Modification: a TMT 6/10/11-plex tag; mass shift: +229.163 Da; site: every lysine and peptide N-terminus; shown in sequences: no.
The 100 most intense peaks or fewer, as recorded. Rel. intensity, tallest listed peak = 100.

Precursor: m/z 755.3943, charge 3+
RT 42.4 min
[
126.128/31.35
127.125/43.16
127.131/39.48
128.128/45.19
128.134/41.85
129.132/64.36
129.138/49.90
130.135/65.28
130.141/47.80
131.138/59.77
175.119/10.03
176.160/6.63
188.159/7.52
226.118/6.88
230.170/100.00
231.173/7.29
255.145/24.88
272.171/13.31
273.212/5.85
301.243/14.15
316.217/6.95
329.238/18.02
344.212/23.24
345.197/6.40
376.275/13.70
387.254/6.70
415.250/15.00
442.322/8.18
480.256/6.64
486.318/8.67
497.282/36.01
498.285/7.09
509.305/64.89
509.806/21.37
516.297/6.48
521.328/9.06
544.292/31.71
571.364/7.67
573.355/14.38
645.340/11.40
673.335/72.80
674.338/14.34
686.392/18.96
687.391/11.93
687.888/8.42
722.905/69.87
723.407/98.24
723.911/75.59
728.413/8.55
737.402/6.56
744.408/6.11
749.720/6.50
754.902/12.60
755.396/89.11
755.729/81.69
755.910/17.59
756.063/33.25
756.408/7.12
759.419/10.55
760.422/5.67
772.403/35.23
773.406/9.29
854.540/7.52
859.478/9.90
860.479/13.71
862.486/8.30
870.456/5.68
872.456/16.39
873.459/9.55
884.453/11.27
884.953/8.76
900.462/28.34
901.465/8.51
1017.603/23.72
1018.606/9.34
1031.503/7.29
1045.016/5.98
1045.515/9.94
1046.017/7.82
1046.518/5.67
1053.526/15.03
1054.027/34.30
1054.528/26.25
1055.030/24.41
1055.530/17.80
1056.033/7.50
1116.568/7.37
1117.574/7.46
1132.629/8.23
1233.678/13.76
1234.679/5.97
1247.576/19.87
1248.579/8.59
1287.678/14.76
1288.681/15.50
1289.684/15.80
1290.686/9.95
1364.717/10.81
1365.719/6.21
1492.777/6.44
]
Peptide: NAEEVQMTDYKPQPR, very strong, 99%
Formula: C92[13C]8H160N24[15N]2O31S
Mass error: -2.7 ppm
Explained intensity: 66%
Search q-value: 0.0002
Observed mass: 2263.161 Da
Residues the ladder does not order: P12-Q13
Ions assigned:
ion	m/z
y1	175.119
y2	272.171
y4	497.282
y5	854.540
y6	1017.603
y6²⁺	509.305
y7	1132.629
y8	1233.678
y9	1364.717
y10	1492.777
b1	344.212
b2	415.250
b3	544.292
b4	673.335
b5	772.403
b6	900.462
b7	1031.503
b9	1247.576
b11²⁺	884.453
y2-NH3	255.145
y4-NH3	480.256
a1	316.217
a2	387.254
a3	516.297
a4	645.340
a5	744.408
precursor-NH3³⁺	749.720
precursor³⁺	755.396
PQ internal	226.118
YK internal	521.328
TDYK internal	737.402
intact tag	230.170
tag reporter	126.128
tag reporter	127.125
tag reporter	127.131
tag reporter	128.128
tag reporter	128.134
tag reporter	129.132
tag reporter	129.138
tag reporter	130.135
tag reporter	130.141
tag reporter	131.138
intact tag isotope	231.173
y4 isotope	498.285
y6²⁺ isotope	509.806
b4 isotope	674.338
precursor³⁺ isotope	755.729
precursor³⁺ 2nd isotope	756.063
b5 isotope	773.406
b11²⁺ isotope	884.953
b6 isotope	901.465
y6 isotope	1018.606
y8 isotope	1234.679
b9 isotope	1248.579
y9 isotope	1365.719

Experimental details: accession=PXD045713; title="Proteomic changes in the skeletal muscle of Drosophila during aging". The sample analysed here came from Drosophila melanogaster. The sample: run type: fraction series; strain: w1118; material: thorax (skeletal muscle), male; mixed conditions: age 1 week and 8 weeks; fraction: 9. The digesting enzyme was trypsin. Fragmentation was carried out by HCD, with Orbitrap Fusion as the instrument.